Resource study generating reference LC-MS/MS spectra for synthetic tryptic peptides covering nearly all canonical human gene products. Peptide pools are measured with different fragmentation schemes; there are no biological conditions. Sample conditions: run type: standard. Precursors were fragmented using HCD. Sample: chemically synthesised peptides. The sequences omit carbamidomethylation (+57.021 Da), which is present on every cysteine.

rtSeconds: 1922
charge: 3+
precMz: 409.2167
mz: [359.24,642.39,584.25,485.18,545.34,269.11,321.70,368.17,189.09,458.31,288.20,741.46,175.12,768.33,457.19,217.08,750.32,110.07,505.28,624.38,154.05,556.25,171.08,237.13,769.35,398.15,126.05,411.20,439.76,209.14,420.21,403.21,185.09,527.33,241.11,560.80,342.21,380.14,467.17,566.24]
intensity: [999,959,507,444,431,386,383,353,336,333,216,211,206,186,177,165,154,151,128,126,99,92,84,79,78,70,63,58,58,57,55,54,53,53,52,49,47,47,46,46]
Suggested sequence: SEMHVPSVALR [secure, 99%]
Chemical formula: C52H88N16O16S | Error: -0.2 ppm | Bonds covered: 9 of 10 | Measured neutral mass: 1224.628 Da | Residues the ladder does not order: S1-E2
Fragment matches: 110.07: H immonium, 175.12: y1, 185.09: PS internal, 189.09: a2, 209.14: HV-CO internal, 217.08: b2, 237.13: HV internal, 241.11: MH-CO internal, 269.11: MH internal, 288.20: y2, 321.70: y6++, 342.21: y3-NH3, 359.24: y3, 368.17: MHV internal, 380.14: EMH-H2O internal, 398.15: EMH internal, 403.21: precursor-H2O+++, 439.76: y8++, 457.19: a4, 458.31: y4, 467.17: b4-H2O, 485.18: b4, 505.28: y9++, 527.33: y5-H2O, 545.34: y5, 556.25: a5, 560.80: y10-H2O++, 566.24: b5-H2O, 584.25: b5, 624.38: y6-H2O, 642.39: y6, 741.46: y7, 750.32: b7-H2O, 768.33: b7